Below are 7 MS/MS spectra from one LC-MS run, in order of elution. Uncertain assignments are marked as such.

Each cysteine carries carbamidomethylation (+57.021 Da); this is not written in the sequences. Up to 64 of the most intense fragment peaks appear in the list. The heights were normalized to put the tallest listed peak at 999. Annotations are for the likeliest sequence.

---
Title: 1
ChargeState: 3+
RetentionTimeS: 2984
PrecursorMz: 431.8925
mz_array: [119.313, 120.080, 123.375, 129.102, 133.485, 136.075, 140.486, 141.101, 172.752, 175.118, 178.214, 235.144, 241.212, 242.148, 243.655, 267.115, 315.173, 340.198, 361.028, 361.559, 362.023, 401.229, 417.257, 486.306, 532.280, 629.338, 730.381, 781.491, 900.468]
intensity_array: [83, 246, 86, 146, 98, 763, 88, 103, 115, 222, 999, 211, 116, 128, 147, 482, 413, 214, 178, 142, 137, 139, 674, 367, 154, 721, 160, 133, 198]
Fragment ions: 175.118 -> y1, 417.257 -> y2, 532.280 -> y3, 629.338 -> y4, 315.173 -> y4^2+, 730.381 -> y5, 267.115 -> a2, 136.075 -> imm Y
Rank 1: MYVGLTPDK[GG]R - confident
PTMs: a diglycine remnant of ubiquitin on K9; Theoretical neutral mass: 1292.6547 Da; Share of listed intensity explained: 47%; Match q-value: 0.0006; Protein match: DNA topoisomerase 3-alpha (TOP3A, Q13472); Location: 549-558; Organism: Homo sapiens

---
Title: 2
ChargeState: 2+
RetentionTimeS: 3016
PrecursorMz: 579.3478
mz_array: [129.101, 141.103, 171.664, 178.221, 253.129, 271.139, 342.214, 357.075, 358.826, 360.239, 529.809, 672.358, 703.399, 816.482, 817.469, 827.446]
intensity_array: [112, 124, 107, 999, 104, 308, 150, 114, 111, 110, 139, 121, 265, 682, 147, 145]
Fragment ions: 703.399 -> y7, 816.482 -> y8, 529.809 -> y9^2+, 342.214 -> b2, 827.446 -> b7, 129.101 -> y1-H2O
Rank 1: VK[GG]LGVDTIAK - fairly confident
PTMs: a diglycine remnant of ubiquitin on K2; Theoretical neutral mass: 1156.6816 Da; Share of listed intensity explained: 40%; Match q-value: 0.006; Protein match: UBX domain-containing protein 6 (UBXN6, Q9BZV1); Location: 171-180; Organism: Homo sapiens

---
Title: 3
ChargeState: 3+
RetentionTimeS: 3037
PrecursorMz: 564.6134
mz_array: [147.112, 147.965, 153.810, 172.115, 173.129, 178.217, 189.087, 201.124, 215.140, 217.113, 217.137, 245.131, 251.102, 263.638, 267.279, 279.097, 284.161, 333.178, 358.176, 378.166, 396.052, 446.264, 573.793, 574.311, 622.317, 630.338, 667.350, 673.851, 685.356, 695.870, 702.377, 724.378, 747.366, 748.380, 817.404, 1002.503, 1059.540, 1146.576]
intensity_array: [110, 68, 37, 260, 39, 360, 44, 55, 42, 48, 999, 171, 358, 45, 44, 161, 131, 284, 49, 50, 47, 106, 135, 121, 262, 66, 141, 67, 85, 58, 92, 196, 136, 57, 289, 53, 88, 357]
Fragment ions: 147.112 -> y1, 747.366 -> y5, 1146.576 -> y9, 573.793 -> y9^2+, 622.317 -> y10^2+, 279.097 -> b2, 378.166 -> b3, 251.102 -> a2
Rank 1: DYVAPTANLDQK[GG]DK - leaning / DYVAPTANLDQKDK[GG] - doubtful
Protein match: Staphylococcal nuclease domain-containing protein 1 (SND1, Q7KZF4); Location: 328-341; Organism: Homo sapiens

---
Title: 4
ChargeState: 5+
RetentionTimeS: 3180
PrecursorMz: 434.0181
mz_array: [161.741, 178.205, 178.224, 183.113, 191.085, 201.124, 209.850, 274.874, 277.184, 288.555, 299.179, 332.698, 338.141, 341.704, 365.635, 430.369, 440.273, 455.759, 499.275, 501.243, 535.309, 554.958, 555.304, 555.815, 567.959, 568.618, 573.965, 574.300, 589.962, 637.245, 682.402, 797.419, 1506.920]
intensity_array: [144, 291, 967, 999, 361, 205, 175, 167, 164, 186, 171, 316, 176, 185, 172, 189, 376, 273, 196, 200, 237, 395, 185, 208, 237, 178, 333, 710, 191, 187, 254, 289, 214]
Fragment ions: 440.273 -> y3, 277.184 -> y4^2+, 682.402 -> y5, 341.704 -> y5^2+, 797.419 -> y6, 455.759 -> y7^2+, 499.275 -> y8^2+, 555.815 -> y9^2+, 573.965 -> y13^3+, 332.698 -> y5-H2O^2+, 201.124 -> a2
Rank 1: EVSMDDHK[GG]LSLDELHRK - confident
PTMs: a diglycine remnant of ubiquitin on K8; Theoretical neutral mass: 2165.0535 Da; Share of listed intensity explained: 29%; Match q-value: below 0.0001; Protein match: Sodium/potassium-transporting ATPase subunit alpha-1 (ATP1A1, P05023); Location: 38-54; Organism: Homo sapiens

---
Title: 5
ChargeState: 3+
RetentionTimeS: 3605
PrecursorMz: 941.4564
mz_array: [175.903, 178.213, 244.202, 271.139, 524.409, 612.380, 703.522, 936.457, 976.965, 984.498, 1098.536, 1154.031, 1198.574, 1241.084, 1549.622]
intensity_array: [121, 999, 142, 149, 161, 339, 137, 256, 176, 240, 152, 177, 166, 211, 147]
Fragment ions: 612.380 -> y5, 984.498 -> y8, 976.965 -> y17^2+, 1241.084 -> y21^2+, 271.139 -> b3
Rank 1: GVNASAQK[GG]FATDGEGYKPCDPQVIR - tentative / GVNASAQKFATDGEGYK[GG]PCDPQVIR - doubtful

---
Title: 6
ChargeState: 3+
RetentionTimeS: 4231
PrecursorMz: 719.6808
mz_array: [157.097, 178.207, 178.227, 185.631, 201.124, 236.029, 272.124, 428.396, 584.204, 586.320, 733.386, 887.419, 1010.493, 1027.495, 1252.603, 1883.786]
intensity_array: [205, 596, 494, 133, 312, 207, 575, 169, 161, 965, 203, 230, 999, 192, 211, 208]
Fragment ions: 586.320 -> y5, 733.386 -> y6, 1010.493 -> y9, 157.097 -> b2, 272.124 -> b3, 201.124 -> LS internal
Rank 1: GVDLSGNDFK[GG]GGYFPENVK - fairly confident
PTMs: a diglycine remnant of ubiquitin on K10; Theoretical neutral mass: 2156.0174 Da; Share of listed intensity explained: 56%; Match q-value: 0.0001; Protein match: Protein flightless-1 homolog (FLII, Q13045); Location: 12-30; Organism: Homo sapiens

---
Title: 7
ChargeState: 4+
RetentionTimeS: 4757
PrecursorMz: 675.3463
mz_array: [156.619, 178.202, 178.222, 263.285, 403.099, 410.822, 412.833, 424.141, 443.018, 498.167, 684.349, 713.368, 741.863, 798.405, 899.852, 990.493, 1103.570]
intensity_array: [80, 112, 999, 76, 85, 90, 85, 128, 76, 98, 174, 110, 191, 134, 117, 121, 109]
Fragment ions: 684.349 -> y11^2+, 741.863 -> y12^2+, 798.405 -> y13^2+, 990.493 -> b8, 1103.570 -> b9
Rank 1: VFVHYTGWLLDGTK[GG]FDSSLDRK - tentative / VFVHYTGWLLDGTKFDSSLDRK[GG] - doubtful

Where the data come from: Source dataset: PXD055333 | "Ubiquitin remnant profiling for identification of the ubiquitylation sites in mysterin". Sample source (organism): Homo sapiens. The study maps ubiquitylation sites in the ubiquitin ligase mysterin by ubiquitin remnant (K-ε-GG) profiling. HEK293T cells transiently expressed FLAG-tagged wild-type mysterin or its RING finger, RZ finger, ATPase, or combined mutants, or an empty mock control, each in duplicate. Protease used: trypsin. Spectra were acquired by HCD fragmentation; the instrument was Orbitrap Fusion Lumos.